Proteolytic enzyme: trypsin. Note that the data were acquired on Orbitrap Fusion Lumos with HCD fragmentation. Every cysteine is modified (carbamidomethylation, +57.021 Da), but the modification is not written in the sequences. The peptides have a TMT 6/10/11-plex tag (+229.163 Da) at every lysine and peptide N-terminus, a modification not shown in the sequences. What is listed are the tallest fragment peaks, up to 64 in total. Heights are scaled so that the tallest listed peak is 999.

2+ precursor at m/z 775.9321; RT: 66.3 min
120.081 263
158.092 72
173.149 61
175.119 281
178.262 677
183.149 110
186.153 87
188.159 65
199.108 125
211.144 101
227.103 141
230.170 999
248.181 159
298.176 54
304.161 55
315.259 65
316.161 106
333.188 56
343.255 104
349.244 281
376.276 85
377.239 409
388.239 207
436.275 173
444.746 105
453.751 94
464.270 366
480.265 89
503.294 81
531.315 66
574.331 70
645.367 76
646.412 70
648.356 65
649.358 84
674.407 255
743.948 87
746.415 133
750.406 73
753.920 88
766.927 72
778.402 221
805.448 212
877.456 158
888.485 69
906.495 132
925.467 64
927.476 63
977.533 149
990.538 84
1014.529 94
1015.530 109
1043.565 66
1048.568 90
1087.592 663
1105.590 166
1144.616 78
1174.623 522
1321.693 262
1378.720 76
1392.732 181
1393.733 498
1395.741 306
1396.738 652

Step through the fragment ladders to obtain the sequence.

The neutral mass is 1549.850 Da for the 2+ precursor at m/z 775.9321.

Reading the y ions from the C-terminus, with water plus a proton (19.018) as the start:
y1 175.119: +156.101 = R
y3 333.188: +158.069 = a gap that could be A + S, or G + T
y5 503.294: +170.106 = a gap that could be A + V, or G + L/I
y6 574.331: +71.037 = A
y7 645.367: +71.036 = A
y8 746.415: +101.048 = T
y9 877.456: +131.041 = M
y10 990.538: +113.082 = L/I
y11 1087.592: +97.054 = P
y12 1174.623: +87.031 = S
The last y ion falls 376.23 short of MH+, which corresponds to F with the terminal +229.16

With a proton (1.007) as the starting point, the b ladder from the N-terminus reads:
b1 377.239: +376.232 = F with the terminal +229.16
b2 464.270: +87.031 = S
b4 674.407: +210.137 = a gap that could be L/I + P
b5 805.448: +131.041 = M
b6 906.495: +101.047 = T
b7 977.533: +71.038 = A
b8 1048.568: +71.035 = A
b9 1105.590: +57.022 = G

Given the precursor mass, the b ion at 1105.590 and the y ion at 333.188 break bonds that are 113.09 apart: L/I

Sequence with mass gaps: FSPLMTAAGL(158.069 Da)R. I and L are not distinguished.

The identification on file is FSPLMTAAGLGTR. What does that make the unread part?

158.069: GT, 158.069 by calculation
Its calculated mass is 1549.849 Da, and the precursor gives 1549.850.

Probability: 99%
Explained peaks: 175.119 -> y1, 333.188 -> y3, 503.294 -> y5, 574.331 -> y6, 645.367 -> y7, 746.415 -> y8, 877.456 -> y9, 990.538 -> y10, 1087.592 -> y11, 1174.623 -> y12, 377.239 -> b1, 464.270 -> b2, 674.407 -> b4, 805.448 -> b5, 906.495 -> b6, 977.533 -> b7, 1048.568 -> b8, 1105.590 -> b9, 158.092 -> y1-NH3, 316.161 -> y3-NH3, 888.485 -> b6-H2O, 349.244 -> a1, 436.275 -> a2, 646.412 -> a4, 766.927 -> prec-H2O++, 183.149 -> int. PL-CO, 211.144 -> int. PL, 298.176 -> int. SPL, 120.081 -> immonium F, 230.170 -> whole tag